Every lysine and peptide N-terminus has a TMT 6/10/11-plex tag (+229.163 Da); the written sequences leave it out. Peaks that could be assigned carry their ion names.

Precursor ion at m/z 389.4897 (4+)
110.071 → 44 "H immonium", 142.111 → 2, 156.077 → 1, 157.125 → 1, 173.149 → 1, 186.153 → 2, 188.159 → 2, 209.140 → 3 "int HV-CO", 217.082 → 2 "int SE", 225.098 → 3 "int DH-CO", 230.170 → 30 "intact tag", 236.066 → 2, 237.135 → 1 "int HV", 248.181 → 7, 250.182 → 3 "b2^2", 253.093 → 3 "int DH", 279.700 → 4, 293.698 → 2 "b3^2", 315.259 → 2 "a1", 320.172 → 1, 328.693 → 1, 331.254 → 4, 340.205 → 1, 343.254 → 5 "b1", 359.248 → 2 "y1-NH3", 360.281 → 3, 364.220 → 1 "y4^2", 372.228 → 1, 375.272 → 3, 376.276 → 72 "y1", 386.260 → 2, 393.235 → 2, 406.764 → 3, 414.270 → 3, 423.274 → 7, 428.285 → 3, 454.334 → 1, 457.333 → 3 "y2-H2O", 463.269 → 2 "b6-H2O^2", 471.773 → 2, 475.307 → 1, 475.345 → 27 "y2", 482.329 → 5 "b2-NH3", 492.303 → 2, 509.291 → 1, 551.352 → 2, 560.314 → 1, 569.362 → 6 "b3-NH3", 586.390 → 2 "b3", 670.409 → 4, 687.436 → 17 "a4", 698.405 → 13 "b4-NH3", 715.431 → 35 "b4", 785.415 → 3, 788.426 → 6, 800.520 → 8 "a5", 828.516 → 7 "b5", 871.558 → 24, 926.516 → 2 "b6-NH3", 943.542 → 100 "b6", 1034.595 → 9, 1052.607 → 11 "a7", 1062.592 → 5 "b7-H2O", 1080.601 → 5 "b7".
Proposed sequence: LRSEIDHVK, firm, 99%
Modified residues: only the fixed ones; Monoisotopic mass: 1553.9295 Da; Error: +0.1 ppm; Cleavages seen: 8 of 8; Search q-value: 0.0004

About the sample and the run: The sample originates from Canis lupus familiaris. Experimental condition: strain: MDCK-II. For digestion, trypsin was used. Instrument | Orbitrap Fusion Lumos.